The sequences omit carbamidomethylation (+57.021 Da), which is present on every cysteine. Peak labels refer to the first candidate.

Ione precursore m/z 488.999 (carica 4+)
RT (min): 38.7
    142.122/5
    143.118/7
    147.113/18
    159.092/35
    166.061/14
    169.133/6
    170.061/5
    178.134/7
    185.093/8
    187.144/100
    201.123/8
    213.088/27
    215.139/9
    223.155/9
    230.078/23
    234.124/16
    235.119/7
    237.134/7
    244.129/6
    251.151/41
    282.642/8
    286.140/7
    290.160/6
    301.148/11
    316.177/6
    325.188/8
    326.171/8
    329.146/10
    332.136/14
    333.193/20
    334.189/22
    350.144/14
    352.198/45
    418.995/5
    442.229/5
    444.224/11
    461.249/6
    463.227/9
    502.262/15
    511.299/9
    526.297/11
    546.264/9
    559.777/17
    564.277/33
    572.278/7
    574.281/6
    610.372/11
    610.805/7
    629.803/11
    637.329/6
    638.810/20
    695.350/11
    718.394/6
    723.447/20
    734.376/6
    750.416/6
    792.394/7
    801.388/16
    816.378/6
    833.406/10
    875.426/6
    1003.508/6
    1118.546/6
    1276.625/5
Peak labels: 143.118 imm(K(ac)), 147.113 y1+, 159.092 imm(W), 185.093 internal PD-CO, 187.144 a2+, 213.088 internal PD, 215.139 b2+, 223.155 internal LH-CO, 235.119 internal HP, 244.129 internal DK, 251.151 internal LH, 282.642 b5++, 286.140 internal DK[Acetyl], 326.171 internal PDL, 333.193 y2+, 334.189 b3-H2O+, 350.144 internal HPD, 352.198 b3+, 444.224 y3-NH3+, 461.249 y3+, 463.227 internal LHPD, 502.262 y7++, 546.264 b5-H2O+, 559.777 y8++, 564.277 b5+, 572.278 y4-H2O+, 629.803 y10-H2O++, 638.810 y10++, 695.350 y11++, 718.394 y5+, 734.376 b7+, 792.394 y13-H2O++, 801.388 y13++, 816.378 y6-NH3+, 833.406 y6+, 1003.508 y7+, 1118.546 y8+, 1276.625 y10+
Likeliest peptide: TLHPDLGTDK[Acetyl]DKEQWK (0.75); alternatively TLHPDLGTDKDK[Acetyl]EQWK (0.20)
Protein's organism: Homo sapiens

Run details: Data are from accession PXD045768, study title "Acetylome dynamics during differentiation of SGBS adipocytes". Material from Homo sapiens was analysed. The sample: strain: SGBS; material: differentiating adipocytes (cells); treatment: adipogenic differentiation; extract: acetyl-lysine immunoaffinity enriched peptides. Enzymatic digestion was performed using trypsin. The instrument used was Q Exactive HF.